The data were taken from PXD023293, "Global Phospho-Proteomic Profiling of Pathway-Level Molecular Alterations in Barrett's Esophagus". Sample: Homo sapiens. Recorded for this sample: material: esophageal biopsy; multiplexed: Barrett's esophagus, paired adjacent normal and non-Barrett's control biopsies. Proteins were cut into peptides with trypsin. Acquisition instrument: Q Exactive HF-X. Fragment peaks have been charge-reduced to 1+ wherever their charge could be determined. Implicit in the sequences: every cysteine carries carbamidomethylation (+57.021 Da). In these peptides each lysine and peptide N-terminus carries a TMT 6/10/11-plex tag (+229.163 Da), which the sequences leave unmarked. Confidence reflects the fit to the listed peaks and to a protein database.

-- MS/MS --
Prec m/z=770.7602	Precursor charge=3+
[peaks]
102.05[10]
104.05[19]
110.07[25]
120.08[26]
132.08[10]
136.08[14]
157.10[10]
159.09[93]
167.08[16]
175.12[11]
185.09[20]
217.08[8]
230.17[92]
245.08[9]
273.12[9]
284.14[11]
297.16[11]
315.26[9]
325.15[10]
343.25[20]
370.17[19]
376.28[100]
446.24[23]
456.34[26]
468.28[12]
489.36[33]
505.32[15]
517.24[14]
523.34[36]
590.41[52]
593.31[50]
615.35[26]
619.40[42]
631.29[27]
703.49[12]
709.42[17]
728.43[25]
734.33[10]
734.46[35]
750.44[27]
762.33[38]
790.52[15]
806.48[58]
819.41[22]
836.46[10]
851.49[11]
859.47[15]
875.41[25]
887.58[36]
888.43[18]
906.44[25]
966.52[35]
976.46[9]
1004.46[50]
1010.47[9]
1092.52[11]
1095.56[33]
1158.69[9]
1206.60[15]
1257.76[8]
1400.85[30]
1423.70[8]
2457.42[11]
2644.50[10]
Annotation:
  102.05 E immonium
  104.05 M immonium
  136.08 Y immonium
  230.17 cleaved tag
  315.26 a_1
  343.25 b_1
  376.28 y_1
  456.34 b_2
  489.36 y_2
  590.41 y_3
  619.40 b_3
  703.49 y_4
  750.44 b_4
  790.52 y_5
  851.49 b_5
  887.58 y_6
  966.52 b_6
  1095.56 b_7
  1423.70 b_10
Peptide: ILYMTDEVNDPSLTIK
Confidence in the match: confident, 99%
PTMs: only the fixed ones
Precursor error: -0.3 ppm
From protein: Cytochrome c oxidase subunit 2 (MT-CO2, P00403)
Location: 83-98
Neutral mass: 2309.259 Da